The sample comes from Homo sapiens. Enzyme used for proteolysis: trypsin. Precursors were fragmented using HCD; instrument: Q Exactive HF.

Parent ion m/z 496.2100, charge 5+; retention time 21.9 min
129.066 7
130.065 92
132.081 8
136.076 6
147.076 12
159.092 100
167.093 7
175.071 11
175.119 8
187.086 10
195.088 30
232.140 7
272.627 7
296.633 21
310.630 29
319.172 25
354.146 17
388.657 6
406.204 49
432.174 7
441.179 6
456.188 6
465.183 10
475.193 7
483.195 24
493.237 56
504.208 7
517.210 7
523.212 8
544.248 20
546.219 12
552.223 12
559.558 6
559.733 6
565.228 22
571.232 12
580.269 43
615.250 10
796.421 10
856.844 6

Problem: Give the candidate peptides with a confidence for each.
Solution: HGSGSGHSSSYGQHGSGSGWSSSSGR
P(correct): 0.99

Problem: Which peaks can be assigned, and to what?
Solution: 175.119 y1, 232.140 y2, 319.172 y3, 406.204 y4, 493.237 y5, 580.269 y6, 195.088 b2, 483.195 b6, 310.630 b7^2, 354.146 b8^2, 441.179 b10^2, 615.250 b13^2, 456.188 b14^3, 475.193 b15^3, 504.208 b16^3, 523.212 b17^3, 552.223 b18^3, 571.232 b19^3, 465.183 b6-18, 388.657 b9-18^2, 432.174 b10-18^2, 167.093 a2, 147.076 internal SS-28, 175.071 internal SS, 136.076 imm Y, 159.092 imm W

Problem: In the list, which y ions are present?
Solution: y1, y2, y3, y4, y5 and y6.

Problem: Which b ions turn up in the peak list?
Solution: b2, b6, b7, b8, b10, b13, b14, b15, b16, b17, b18 and b19.